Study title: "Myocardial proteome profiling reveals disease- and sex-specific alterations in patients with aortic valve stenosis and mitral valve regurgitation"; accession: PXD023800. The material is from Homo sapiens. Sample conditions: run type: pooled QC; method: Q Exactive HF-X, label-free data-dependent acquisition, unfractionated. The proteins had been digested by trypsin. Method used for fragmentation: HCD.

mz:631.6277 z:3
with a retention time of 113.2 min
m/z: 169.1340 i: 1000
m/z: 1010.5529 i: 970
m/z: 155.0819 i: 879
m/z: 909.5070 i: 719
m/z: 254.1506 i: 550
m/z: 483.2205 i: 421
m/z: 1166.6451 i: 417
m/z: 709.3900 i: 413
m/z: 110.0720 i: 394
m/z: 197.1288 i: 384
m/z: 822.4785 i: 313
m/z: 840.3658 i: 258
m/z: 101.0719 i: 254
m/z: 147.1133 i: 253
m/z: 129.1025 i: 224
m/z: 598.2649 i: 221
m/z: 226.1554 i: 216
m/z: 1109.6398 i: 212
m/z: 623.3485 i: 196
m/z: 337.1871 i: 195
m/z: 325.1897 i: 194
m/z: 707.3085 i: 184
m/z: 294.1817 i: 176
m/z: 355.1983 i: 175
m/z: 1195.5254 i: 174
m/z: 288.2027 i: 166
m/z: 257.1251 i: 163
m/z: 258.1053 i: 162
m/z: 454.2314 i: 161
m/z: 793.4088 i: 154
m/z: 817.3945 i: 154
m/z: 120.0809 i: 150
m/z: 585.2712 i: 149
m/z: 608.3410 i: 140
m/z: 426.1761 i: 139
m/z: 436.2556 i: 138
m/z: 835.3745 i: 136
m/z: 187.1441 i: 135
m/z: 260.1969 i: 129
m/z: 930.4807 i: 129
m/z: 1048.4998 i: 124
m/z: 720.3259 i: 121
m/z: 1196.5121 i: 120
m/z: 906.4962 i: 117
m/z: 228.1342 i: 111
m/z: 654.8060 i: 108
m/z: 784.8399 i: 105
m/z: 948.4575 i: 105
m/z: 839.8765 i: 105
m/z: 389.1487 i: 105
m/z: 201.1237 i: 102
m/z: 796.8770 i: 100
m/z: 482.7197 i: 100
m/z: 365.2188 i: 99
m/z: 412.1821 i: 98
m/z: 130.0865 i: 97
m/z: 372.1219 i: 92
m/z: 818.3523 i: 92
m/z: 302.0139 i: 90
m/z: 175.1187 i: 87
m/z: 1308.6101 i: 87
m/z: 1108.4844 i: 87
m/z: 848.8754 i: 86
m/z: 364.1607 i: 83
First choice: PVQEMLSC(cam)LQSHPEHT
Assignment confidence: confident, 99%
PTMs: carbamidomethylation on C8; Formula: C79H125N23O27S2; Error: +3.0 ppm; Explained intensity: 37%; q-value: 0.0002
Matched peaks:
* 101.07 = Imm-Q
* 110.07 = Imm-H
* 169.13 = a2
* 197.13 = b2
* 257.13 = y2
* 325.19 = b3
* 364.16 = HPE internal
* 389.15 = QEM internal
* 454.23 = b4
* 483.22 = y4
* 585.27 = b5
* 598.26 = y10(2+)
* 654.81 = y11(2+)
* 707.31 = y6
* 720.33 = y12(2+)
* 784.84 = y13(2+)
* 818.35 = y7-17
* 835.37 = y7
* 839.88 = y14-18(2+)
* 840.37 = y14-17(2+)
* 848.88 = y14(2+)
* 948.46 = y8
* 1108.48 = y9
* 1195.53 = y10
* 1308.61 = y11